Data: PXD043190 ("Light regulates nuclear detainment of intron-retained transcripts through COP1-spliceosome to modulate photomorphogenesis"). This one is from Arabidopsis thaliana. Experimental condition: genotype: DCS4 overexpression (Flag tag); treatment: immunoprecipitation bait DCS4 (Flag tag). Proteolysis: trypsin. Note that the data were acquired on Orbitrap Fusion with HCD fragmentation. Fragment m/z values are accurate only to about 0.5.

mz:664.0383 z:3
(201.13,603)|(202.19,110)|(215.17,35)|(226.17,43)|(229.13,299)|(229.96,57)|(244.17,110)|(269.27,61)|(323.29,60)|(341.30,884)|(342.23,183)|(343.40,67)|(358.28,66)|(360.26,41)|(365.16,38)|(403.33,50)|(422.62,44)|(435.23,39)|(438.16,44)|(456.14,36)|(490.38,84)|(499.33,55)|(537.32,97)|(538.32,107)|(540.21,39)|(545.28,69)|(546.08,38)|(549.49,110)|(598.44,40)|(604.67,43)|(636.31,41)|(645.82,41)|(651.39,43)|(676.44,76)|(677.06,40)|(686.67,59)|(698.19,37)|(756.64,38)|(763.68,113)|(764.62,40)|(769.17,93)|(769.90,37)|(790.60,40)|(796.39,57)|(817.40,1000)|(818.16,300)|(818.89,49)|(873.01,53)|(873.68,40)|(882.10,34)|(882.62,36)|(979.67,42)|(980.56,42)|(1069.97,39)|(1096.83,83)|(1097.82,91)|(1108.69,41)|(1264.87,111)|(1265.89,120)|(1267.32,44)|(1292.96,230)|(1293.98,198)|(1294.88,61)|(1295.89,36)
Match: DLEPALRPIDFSVPVPPK
Conf.: very high
Mods: none
Molecular formula: C93H148N22O26
Monoisotopic mass: 1989.0935 Da
Error: -0.2 ppm
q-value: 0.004
Observed mass: 1989.093 Da
Assigned peaks: 817.40 y15++, 341.30 y3, 201.13 a2, 229.13 b2, 244.17 y2, 537.32 y5, 676.44 y12++, 358.28 b3, 269.27 y5++, 323.29 y3-H2O, 226.17 y2-H2O, 598.44 y11++